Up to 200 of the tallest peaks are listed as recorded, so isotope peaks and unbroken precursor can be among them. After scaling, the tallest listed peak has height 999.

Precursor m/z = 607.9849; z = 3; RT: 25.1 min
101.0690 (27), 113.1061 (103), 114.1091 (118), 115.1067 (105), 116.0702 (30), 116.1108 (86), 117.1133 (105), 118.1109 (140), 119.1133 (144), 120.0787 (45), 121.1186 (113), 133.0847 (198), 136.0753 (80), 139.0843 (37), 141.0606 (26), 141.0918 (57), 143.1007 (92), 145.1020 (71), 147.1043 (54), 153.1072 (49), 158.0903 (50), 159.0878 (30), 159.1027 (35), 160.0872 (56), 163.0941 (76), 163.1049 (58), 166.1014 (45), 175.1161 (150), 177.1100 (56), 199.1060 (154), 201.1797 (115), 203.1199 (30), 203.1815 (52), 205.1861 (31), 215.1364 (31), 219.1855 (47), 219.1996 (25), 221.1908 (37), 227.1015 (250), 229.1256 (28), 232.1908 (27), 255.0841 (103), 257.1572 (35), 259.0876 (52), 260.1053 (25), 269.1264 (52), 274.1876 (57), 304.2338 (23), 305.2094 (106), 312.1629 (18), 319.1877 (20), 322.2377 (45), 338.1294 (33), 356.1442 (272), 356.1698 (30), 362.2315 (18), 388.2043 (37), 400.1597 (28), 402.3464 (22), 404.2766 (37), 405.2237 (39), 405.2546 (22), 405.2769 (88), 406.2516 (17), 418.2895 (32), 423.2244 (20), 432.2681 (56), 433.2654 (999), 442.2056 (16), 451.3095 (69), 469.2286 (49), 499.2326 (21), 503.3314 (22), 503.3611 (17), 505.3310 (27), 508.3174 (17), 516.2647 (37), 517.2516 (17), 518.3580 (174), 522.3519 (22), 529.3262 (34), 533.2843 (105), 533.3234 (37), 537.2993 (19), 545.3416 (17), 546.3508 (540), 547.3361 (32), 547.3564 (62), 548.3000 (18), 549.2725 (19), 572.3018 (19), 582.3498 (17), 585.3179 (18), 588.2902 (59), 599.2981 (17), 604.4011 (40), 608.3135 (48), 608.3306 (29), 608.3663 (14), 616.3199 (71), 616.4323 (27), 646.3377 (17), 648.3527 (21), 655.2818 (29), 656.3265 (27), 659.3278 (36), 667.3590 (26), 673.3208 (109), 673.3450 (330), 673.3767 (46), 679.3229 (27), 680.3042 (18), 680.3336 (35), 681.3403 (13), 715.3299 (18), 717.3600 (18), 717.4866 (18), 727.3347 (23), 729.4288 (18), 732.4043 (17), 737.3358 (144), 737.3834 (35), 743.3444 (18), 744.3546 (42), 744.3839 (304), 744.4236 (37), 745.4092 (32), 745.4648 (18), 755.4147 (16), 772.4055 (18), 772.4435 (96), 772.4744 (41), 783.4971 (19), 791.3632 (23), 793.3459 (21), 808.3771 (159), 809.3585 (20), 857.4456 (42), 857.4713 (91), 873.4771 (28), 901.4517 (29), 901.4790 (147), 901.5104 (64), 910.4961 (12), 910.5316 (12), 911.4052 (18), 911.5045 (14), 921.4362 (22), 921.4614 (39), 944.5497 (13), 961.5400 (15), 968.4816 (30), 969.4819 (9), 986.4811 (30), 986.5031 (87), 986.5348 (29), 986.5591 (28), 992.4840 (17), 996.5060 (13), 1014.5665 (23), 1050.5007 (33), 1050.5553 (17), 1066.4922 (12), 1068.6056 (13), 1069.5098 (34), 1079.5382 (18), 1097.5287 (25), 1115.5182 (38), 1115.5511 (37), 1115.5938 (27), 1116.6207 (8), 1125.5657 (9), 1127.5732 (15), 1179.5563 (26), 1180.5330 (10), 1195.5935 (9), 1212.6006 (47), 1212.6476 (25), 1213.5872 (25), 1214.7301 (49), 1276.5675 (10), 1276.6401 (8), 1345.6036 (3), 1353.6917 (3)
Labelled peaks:
- 101.0690: Q immonium
- 113.1061: reporter ion
- 114.1091: reporter ion
- 115.1067: reporter ion
- 116.1108: reporter ion
- 117.1133: reporter ion
- 118.1109: reporter ion
- 119.1133: reporter ion
- 121.1186: reporter ion
- 158.0903: y1-NH3
- 175.1161: y1
- 203.1199: y3 2+
- 257.1572: y2-NH3
- 274.1876: y2
- 305.2094: cleaved tag
- 356.1442: internal PEE
- 388.2043: y3-NH3
- 405.2237: y3
- 405.2769: a1
- 433.2654: b1
- 469.2286: internal IPEE
- 516.2647: y4-NH3
- 518.3580: a2
- 529.3262: b2-NH3
- 533.2843: y4
- 546.3508: b2
- 547.3564: b2 iso1
- 616.3199: y5-CH4SO
- 673.3450: y6-CH4SO
- 680.3336: y5
- 681.3403: y5 iso1
- 737.3358: y6
- 755.4147: b4-NH3
- 772.4435: b4
- 791.3632: y7-NH3
- 808.3771: y7
- 901.4790: b5
- 921.4614: y8
- 986.5031: y9-CH4SO
- 1014.5665: b6
- 1050.5007: y9
- 1115.5511: y10-CH4SO
- 1179.5563: y10
- 1212.6006: y11-CH4SO
Sequence: [iTRAQ8plex]-QIPEELAGM[Oxidation]QMVR
Confidence: 99%
Mods: an iTRAQ 8-plex tag on the N-terminus and oxidation on M9 | Formula: C70[13C]7H132N21[15N]O24S2 | Precursor error: -5.6 ppm | Measured neutral mass: 1820.933 Da | Order not fixed by the main ion series: none

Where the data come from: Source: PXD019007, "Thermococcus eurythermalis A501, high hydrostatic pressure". Species: Thermococcus eurythermalis. Sample details: strain: A501; material: cells; medium: Thermococcales rich medium; genome: CP008887-CP008888. enzyme=trypsin. Acquired on TripleTOF 5600.